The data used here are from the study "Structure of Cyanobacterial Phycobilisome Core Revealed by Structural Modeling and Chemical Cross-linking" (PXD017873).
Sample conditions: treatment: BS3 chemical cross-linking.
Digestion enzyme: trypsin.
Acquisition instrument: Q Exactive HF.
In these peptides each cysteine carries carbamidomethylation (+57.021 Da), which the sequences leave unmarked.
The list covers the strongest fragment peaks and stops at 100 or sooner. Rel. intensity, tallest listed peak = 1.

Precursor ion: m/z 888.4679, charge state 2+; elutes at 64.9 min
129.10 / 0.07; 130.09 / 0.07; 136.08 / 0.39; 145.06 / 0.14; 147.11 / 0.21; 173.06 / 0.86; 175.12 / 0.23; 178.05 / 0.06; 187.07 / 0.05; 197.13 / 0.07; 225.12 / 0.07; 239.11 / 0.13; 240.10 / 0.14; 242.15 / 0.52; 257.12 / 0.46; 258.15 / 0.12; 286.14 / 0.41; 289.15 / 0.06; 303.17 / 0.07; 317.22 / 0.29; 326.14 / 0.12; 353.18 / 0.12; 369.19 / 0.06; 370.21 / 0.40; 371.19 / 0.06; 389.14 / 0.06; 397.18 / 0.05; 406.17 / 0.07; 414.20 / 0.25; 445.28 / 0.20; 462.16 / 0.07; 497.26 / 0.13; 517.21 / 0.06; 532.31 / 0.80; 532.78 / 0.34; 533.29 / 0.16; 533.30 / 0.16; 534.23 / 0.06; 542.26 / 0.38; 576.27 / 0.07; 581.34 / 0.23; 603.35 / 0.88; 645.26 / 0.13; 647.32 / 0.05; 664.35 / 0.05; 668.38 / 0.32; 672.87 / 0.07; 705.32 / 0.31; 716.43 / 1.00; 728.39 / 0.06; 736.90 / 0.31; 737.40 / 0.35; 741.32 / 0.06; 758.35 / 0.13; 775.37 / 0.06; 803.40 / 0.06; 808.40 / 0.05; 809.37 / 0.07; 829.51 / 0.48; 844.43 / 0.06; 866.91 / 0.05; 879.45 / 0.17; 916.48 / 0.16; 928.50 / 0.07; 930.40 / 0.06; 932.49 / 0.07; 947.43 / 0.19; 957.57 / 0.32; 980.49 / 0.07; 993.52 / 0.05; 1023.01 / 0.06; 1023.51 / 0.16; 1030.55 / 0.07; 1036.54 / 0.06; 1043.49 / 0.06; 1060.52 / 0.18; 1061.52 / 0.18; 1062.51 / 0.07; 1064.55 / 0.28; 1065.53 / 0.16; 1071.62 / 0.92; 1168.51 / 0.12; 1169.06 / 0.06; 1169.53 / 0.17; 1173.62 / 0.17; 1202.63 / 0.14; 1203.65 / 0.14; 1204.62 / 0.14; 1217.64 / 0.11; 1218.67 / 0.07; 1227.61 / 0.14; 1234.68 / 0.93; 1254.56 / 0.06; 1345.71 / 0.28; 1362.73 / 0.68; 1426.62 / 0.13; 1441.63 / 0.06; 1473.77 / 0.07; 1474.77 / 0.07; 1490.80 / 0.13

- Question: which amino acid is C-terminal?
  Lysine (K)

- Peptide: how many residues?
  Residues: 15.

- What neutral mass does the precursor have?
  A neutral mass of 1774.921 Da follows from (m/z − 1.00728) × 2.

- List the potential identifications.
  [+43.0058]-EIQQYNQILASQGLK (prob. 0.90)

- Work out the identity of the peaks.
  129.10 -> y1-H2O, 130.09 -> y1-NH3, 136.08 -> immonium Y, 145.06 -> a1, 147.11 -> y1, 173.06 -> b1, 242.15 -> internal IQ, 257.12 -> internal QQ, 258.15 -> a2, 286.14 -> b2, 317.22 -> y3, 370.21 -> internal IQQ, 406.17 -> internal QYN, 414.20 -> b3, 445.28 -> y4, 532.31 -> y5, 534.23 -> internal QQYN, 542.26 -> b4, 603.35 -> y6, 672.87 -> y12-H2O^2+, 705.32 -> b5, 716.43 -> y7, 736.90 -> y13-H2O^2+, 737.40 -> y13-NH3^2+, 829.51 -> y8, 879.45 -> p-H2O^2+, 930.40 -> b7-NH3, 947.43 -> b7, 957.57 -> y9, 1060.52 -> b8, 1061.52 -> b8 13C, 1071.62 -> y10, 1217.64 -> y11-NH3, 1227.61 -> b10-NH3, 1234.68 -> y11, 1345.71 -> y12-NH3, 1362.73 -> y12, 1473.77 -> y13-NH3, 1474.77 -> y13-NH3 13C, 1490.80 -> y13

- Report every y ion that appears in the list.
  y1, y3, y4, y5, y6, y7, y8, y9, y10, y11, y12 and y13.